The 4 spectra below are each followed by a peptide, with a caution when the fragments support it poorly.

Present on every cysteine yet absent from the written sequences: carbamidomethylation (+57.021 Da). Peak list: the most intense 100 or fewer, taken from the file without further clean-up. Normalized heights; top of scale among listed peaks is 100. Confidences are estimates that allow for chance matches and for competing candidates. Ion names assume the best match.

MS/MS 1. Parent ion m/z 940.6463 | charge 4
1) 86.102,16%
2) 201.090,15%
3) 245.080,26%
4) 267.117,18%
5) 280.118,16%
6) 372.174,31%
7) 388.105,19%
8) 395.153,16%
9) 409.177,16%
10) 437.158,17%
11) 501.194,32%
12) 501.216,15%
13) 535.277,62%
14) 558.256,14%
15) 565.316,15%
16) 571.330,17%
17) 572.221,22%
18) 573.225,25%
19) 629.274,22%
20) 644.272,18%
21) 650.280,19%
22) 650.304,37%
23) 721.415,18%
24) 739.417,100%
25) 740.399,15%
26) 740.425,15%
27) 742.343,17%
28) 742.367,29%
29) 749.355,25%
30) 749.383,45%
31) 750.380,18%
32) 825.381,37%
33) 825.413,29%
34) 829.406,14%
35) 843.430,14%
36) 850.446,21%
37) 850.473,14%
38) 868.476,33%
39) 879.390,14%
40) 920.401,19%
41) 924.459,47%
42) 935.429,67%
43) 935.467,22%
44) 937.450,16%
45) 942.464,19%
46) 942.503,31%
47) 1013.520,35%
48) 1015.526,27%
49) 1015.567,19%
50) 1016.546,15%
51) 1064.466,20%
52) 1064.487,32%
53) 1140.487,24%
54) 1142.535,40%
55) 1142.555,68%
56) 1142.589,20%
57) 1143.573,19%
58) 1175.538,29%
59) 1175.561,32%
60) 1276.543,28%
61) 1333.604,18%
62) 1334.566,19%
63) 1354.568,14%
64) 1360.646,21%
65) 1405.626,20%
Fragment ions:
- y5, 650.304
- y6, 749.355
- y8, 935.429
- y9, 1064.466
- y11, 1276.543
- b11, 1354.568
Proposed sequence: VDVDEYDENKFVDEEDGGDGQAGPDEGEVDSCLR
Assignment confidence: weak, 60%
Not ruled out: nothing close

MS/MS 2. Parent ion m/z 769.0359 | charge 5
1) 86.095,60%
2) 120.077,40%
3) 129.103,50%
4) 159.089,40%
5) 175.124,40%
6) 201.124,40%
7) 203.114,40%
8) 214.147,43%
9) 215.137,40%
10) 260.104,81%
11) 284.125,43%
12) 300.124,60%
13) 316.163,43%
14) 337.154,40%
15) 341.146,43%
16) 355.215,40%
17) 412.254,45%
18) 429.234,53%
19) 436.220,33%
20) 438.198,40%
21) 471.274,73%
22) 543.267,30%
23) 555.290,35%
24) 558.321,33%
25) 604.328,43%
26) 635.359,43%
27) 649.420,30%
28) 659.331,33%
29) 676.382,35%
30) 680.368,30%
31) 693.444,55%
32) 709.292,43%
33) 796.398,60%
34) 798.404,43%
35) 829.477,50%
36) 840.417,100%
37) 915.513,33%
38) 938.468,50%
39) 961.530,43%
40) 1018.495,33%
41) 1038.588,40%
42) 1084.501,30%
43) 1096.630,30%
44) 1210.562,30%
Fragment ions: none made
Proposed sequence: no peptide assigned

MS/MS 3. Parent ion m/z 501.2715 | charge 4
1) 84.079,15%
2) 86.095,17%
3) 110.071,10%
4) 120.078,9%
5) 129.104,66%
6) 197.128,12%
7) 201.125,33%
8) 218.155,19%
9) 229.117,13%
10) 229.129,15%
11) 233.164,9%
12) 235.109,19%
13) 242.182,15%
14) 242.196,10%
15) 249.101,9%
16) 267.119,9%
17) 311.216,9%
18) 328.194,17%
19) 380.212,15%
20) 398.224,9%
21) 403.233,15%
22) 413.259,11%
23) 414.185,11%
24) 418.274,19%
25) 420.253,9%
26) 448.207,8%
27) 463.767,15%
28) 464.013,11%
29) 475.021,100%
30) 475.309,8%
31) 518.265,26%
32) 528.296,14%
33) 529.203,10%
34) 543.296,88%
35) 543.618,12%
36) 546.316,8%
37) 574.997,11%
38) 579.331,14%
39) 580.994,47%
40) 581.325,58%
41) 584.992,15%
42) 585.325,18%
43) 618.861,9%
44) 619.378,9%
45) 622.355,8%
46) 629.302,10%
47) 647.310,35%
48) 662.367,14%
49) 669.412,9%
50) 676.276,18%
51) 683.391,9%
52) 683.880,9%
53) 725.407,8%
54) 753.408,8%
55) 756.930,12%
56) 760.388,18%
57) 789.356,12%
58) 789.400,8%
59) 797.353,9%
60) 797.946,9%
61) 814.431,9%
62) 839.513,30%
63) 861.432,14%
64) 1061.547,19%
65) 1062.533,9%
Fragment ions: none made
Proposed sequence: no confident match

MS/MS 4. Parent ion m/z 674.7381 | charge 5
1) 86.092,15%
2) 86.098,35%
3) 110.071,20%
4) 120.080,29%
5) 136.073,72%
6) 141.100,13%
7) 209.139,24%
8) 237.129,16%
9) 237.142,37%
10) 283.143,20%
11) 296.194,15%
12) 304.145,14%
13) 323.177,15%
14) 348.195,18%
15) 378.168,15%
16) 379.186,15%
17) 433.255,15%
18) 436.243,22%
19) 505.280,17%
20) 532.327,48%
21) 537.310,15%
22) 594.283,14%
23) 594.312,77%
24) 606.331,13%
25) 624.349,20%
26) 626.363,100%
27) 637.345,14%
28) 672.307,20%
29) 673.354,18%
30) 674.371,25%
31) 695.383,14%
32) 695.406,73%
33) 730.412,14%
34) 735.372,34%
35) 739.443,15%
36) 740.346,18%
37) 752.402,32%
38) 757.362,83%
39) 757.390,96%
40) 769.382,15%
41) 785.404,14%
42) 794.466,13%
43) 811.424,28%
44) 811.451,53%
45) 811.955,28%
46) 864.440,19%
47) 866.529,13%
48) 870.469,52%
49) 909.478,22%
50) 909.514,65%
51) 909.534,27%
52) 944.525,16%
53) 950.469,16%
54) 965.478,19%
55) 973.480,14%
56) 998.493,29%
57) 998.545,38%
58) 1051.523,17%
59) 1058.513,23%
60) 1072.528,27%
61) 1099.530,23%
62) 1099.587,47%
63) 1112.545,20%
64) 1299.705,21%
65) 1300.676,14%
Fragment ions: none made
Proposed sequence: unknown

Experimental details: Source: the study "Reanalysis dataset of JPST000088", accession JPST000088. Biological source: Homo sapiens. Digestion protease: trypsin. Instrument | TripleTOF 5600.